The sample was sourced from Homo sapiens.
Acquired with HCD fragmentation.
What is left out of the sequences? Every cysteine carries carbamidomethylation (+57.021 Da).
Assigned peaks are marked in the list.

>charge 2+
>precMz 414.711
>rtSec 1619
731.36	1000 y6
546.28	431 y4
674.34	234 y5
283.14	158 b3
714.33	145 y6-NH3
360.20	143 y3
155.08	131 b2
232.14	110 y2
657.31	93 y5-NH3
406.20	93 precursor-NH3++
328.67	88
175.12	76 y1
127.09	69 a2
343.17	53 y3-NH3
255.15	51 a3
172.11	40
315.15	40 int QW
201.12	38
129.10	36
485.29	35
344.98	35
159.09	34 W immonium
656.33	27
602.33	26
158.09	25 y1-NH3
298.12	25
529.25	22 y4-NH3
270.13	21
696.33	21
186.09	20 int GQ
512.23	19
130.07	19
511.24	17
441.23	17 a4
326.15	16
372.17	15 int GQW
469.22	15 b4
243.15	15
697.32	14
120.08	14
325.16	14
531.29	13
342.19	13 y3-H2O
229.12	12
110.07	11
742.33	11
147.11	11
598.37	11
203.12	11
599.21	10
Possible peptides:
- PGQWQGR (99%)
Modifications: none | Chemical formula: C36H53N13O10 | Theoretical neutral mass: 827.4038 Da | Residues whose order the peaks leave open: none